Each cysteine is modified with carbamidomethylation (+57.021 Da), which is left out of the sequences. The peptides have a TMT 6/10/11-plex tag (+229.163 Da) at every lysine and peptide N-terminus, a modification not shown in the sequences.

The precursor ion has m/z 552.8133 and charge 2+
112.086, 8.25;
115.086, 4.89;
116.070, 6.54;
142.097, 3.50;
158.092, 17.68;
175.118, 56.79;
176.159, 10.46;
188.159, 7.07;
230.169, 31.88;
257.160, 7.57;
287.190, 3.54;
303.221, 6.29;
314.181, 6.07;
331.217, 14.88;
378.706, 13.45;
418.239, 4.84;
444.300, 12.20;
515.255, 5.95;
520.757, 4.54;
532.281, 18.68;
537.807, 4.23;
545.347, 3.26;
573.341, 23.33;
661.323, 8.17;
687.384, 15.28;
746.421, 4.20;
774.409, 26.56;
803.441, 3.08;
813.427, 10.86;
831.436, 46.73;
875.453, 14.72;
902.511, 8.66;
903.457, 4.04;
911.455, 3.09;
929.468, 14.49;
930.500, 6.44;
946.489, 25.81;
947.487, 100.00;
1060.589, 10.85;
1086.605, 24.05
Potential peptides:
- TLENSGVR, very high
PTMs: only the fixed ones | Matched intensity: 58% | Bond coverage: 7 of 7 | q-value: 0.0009 | Species: Nematostella vectensis | Precursor neutral mass: 1103.612 Da | Order not shown by the fragments: none
Peak identities: 112.09 = imm(R-NH3), 158.09 = y1-NH3, 175.12 = y1, 230.17 = tag ion, 257.16 = y2-NH3, 303.22 = a1, 314.18 = y3-NH3, 331.22 = b1, 418.24 = y4, 444.30 = b2, 515.26 = y5-NH3, 532.28 = y5, 545.35 = a3, 573.34 = b3, 661.32 = y6, 687.38 = b4, 746.42 = a5, 774.41 = b5, 803.44 = a6, 813.43 = b6-H2O, 831.44 = b6, 902.51 = a7, 930.50 = b7

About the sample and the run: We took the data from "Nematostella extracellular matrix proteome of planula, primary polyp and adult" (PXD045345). Organism(s): Nematostella vectensis. Recorded for this sample: material: decellularized mesoglea (extracellular matrix). Protease for the digest: trypsin. Analysis was carried out on Q Exactive.